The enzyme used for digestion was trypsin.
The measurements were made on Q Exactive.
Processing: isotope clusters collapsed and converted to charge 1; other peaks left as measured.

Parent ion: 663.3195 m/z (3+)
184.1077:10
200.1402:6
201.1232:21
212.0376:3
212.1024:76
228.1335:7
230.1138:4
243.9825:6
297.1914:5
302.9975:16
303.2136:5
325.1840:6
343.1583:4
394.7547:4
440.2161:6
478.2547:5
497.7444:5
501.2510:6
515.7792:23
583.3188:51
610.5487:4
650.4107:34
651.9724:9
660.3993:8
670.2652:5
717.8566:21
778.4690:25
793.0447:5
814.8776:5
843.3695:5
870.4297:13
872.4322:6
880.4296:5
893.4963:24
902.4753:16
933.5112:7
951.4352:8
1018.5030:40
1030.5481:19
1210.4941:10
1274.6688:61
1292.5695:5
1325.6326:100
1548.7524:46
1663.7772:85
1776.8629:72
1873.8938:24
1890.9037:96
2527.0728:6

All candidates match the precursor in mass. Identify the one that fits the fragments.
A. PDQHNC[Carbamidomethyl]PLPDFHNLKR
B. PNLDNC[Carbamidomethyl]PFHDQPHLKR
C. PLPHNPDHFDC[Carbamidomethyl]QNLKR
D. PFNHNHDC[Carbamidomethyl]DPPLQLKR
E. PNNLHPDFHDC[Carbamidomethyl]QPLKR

Option: B; peptide: PNLDNC[Carbamidomethyl]PFHDQPHLKR.

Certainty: 90%
What each peak is: 184.1077 a(2); 200.1402 y(3)-17^2; 212.1024 b(2); 228.1335 int. NL; 297.1914 a(3); 303.2136 y(2); 325.1840 b(3); 343.1583 int. NLD; 440.2161 b(4); 515.7792 y(8)^2; 650.4107 y(5); 717.8566 y(11)^2; 778.4690 y(6); 843.3695 b(14)^2; 880.4296 y(14)-17^2; 893.4963 y(7); 1030.5481 y(8); 1210.4941 b(10); 1274.6688 y(10); 1548.7524 y(12); 1663.7772 y(13); 1776.8629 y(14); 1873.8938 y(15)-17; 1890.9037 y(15)